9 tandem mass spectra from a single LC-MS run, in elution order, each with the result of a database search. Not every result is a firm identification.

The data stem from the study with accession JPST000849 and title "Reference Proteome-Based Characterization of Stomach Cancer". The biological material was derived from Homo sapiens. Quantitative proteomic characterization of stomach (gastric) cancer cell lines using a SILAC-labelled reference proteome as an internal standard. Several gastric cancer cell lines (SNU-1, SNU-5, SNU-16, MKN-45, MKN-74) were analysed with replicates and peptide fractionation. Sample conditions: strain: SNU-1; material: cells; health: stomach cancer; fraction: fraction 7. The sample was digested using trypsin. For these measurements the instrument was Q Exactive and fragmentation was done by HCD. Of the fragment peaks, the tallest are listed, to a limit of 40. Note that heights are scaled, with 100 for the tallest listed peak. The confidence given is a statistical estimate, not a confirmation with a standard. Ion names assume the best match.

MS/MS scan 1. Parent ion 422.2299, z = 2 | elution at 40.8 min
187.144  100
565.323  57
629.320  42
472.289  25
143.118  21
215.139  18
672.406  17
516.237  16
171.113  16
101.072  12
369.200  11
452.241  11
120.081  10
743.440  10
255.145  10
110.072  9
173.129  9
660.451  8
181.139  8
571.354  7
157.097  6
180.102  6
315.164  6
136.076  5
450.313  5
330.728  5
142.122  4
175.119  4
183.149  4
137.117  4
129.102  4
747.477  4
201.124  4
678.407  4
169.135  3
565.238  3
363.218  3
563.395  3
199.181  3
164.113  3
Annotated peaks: a2 at 187.14 | y5-CH4SO at 565.32 | y5 at 629.32 | b2 at 215.14 | y4 at 516.24 | y3 at 369.20 | y4-CH4SO at 452.24 | y1 at 181.14 | y5²⁺ at 315.16 | y6-CH4SO at 678.41 | y1-NH3 at 164.11
Suggested sequence: TILM[+15.9949]MGR[+6.0201]
Estimated probability: 95%
Other candidates: none
Chemical formula: C28[13C]6H64N10O10S2
Intensity explained: 55%
Bond coverage: 4 of 6
Protein's organism: Homo sapiens

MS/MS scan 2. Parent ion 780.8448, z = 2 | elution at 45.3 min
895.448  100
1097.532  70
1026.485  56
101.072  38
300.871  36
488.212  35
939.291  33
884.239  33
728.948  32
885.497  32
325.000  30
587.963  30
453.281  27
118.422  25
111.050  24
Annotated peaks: y9 at 895.45 | y11 at 1097.53 | y10 at 1026.49 | Imm-Q at 101.07
Suggested sequence: MGQM[+15.9949]AMGGAMGINNR[+6.0201]
Estimated probability: 40%
Other candidates: M[+15.9949]GQMAMGGAMGINNR[+6.0201] (20%); something unlisted (40%)

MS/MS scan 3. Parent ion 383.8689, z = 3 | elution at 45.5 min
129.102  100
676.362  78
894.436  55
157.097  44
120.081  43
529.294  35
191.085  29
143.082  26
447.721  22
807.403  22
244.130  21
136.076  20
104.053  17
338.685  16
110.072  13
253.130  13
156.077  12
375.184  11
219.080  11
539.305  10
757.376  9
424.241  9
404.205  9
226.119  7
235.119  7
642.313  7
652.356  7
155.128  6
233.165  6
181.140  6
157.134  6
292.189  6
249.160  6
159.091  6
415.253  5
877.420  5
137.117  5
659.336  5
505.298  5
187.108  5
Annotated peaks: a2 at 129.10 | y5 at 676.36 | y7 at 894.44 | b2 at 157.10 | Imm-F at 120.08 | y4 at 529.29 | internal SM-CO at 191.09 | y7²⁺ at 447.72 | y6 at 807.40 | internal GVS at 244.13 | Imm-M at 104.05 | y5²⁺ at 338.69 | Imm-H at 110.07 | y2 at 253.13 | y1 at 156.08 | internal SM at 219.08 | internal FNR[+6.0201] at 424.24 | y6²⁺ at 404.21 | internal GVS-H2O at 226.12 | y2-H2O at 235.12 | y3 at 415.25 | y5-NH3 at 659.34 | internal VS at 187.11
Suggested sequence: VGVSMFNR[+6.0201]PH
Estimated probability: 99%
Other candidates: none
Chemical formula: C44[13C]6H78N16O13S
Intensity explained: 80%
Bond coverage: 8 of 9
Protein's organism: Homo sapiens

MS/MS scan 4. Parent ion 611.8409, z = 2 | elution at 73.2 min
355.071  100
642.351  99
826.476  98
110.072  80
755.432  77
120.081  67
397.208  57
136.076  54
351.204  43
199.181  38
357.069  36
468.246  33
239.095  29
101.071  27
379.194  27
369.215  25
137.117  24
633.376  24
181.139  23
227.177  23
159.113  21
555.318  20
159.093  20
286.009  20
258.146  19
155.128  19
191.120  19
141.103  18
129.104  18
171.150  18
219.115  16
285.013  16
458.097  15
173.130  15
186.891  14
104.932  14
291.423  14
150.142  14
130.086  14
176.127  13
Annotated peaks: no ion series assigned
Suggested sequence: unassigned

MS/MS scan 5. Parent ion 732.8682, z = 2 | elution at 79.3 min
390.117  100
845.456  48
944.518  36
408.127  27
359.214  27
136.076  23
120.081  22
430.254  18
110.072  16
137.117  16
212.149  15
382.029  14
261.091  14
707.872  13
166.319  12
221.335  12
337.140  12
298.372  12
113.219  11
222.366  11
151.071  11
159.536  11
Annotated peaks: b3-H2O at 390.12 | y9 at 845.46 | y10 at 944.52 | b3 at 408.13 | y3 at 359.21 | Imm-F at 120.08 | y4 at 430.25 | y1-H2O at 137.12 | y2 at 212.15 | b2 at 261.09
Suggested sequence: EMM[+15.9949]LVTSGAVAFGK[+8.0142]
Estimated probability: 95%
Other candidates: EM[+15.9949]MLVTSGAVAFGK[+8.0142] (5%)
Chemical formula: C57[13C]6H105N13[15N]2O20S2
Intensity explained: 67%
Bond coverage: 7 of 13
Protein's organism: Homo sapiens

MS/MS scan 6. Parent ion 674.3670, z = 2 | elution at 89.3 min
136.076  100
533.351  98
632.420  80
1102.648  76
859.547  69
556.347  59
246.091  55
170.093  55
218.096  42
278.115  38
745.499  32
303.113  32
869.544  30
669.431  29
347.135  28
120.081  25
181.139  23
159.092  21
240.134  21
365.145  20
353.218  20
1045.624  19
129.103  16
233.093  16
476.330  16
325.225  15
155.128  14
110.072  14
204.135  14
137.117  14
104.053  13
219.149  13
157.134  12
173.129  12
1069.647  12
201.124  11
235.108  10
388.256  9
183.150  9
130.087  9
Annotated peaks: y5 at 533.35 | y6 at 632.42 | y10 at 1102.65 | y8 at 859.55 | b2 at 246.09 | a2 at 218.10 | y7 at 745.50 | b3 at 303.11 | y1 at 181.14 | Imm-W at 159.09 | internal VGPV at 353.22 | y9 at 1045.62 | y4 at 476.33 | Imm-M at 104.05
Suggested sequence: NMGWNLVGPVVR[+6.0201]
Estimated probability: 99%
Other candidates: none
Chemical formula: C54[13C]6H96N18O15S
Intensity explained: 50%
Bond coverage: 8 of 11
Protein's organism: Homo sapiens

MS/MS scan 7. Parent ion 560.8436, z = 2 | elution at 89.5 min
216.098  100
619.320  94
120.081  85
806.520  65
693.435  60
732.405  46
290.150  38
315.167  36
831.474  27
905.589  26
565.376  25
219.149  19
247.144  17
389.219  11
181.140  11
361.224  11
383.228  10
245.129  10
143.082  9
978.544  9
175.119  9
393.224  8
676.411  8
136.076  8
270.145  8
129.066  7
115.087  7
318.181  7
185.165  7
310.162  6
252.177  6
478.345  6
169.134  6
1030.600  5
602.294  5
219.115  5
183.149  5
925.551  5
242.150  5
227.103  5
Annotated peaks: b2 at 216.10 | y7 at 806.52 | y6 at 693.44 | b3 at 315.17 | y8 at 905.59 | y5 at 565.38 | y1 at 181.14 | y6-NH3 at 676.41 | y2 at 252.18 | y4 at 478.35 | internal IQ at 242.15
Suggested sequence: TNVIQSLLAR[+6.0201]
Estimated probability: 99%
Other candidates: none
Chemical formula: C42[13C]6H87N15O15
Intensity explained: 42%
Bond coverage: 7 of 9
Protein's organism: Homo sapiens

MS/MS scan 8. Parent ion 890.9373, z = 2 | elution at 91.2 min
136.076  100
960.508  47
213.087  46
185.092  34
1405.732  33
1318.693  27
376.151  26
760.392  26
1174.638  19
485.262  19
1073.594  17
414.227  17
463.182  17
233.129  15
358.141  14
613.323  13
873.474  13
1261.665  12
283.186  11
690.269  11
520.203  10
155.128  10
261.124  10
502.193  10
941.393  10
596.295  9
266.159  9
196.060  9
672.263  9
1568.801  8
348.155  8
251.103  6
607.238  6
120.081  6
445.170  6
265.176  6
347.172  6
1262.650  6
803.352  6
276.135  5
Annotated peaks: Imm-Y at 136.08 | y8 at 960.51 | b2 at 213.09 | a2 at 185.09 | y13 at 1405.73 | y12 at 1318.69 | b3 at 376.15 | y6 at 760.39 | y10 at 1174.64 | y4 at 485.26 | y9 at 1073.59 | y3 at 414.23 | b4 at 463.18 | internal PY-CO at 233.13 | b3-H2O at 358.14 | y5 at 613.32 | y7 at 873.47 | y11 at 1261.67 | y2 at 283.19 | b7-H2O at 690.27 | b5 at 520.20 | y1 at 155.13 | internal PY at 261.12 | b5-H2O at 502.19 | y5-NH3 at 596.30 | y2-NH3 at 266.16 | y14 at 1568.80 | a3 at 348.16 | internal YS at 251.10 | b6 at 607.24 | Imm-F at 120.08 | b4-H2O at 445.17 | y2-H2O at 265.18 | internal FQA at 347.17 | b8-H2O at 803.35 | internal FQ at 276.14
Suggested sequence: DPYSGSTISLFQAMQK[+8.0142]
Estimated probability: 99%
Other candidates: none
Chemical formula: C72[13C]6H121N17[15N]2O26S
Intensity explained: 95%
Bond coverage: 14 of 15
Protein's organism: Homo sapiens

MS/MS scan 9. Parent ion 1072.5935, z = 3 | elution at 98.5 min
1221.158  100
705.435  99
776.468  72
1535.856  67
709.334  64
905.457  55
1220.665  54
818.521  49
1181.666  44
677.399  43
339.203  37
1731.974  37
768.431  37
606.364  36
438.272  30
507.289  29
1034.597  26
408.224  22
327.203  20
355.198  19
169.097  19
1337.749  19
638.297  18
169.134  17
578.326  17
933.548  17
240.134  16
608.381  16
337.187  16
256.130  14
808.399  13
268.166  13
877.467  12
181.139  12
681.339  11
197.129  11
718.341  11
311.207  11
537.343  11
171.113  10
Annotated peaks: y24²⁺ isotope at 1221.16 | y6 at 705.44 | b9 at 776.47 | y14 at 1535.86 | y24²⁺ at 1220.67 | y7 at 818.52 | y10 at 1181.67 | b8 at 677.40 | b4 at 339.20 | y16 at 1731.97 | y14²⁺ at 768.43 | internal PAAVV at 438.27 | b6 at 507.29 | y9 at 1034.60 | internal PAPAA at 408.22 | internal VPTG at 355.20 | internal AP at 169.10 | y12 at 1337.75 | internal VP-CO at 169.13 | b7 at 578.33 | y8 at 933.55 | internal APA at 240.13 | y5 at 608.38 | internal APAP at 337.19 | internal PTG at 256.13 | b3 at 268.17 | y1 at 181.14 | internal VP at 197.13 | a4 at 311.21 | b2 at 171.11
Suggested sequence: VAPAPAAVVPPTGPGMAPVPTGVFTDIPISNIR[+6.0201]
Estimated probability: 99%
Other candidates: none
Chemical formula: C141[13C]6H237N37O41S
Intensity explained: 79%
Bond coverage: 17 of 32
Protein's organism: Homo sapiens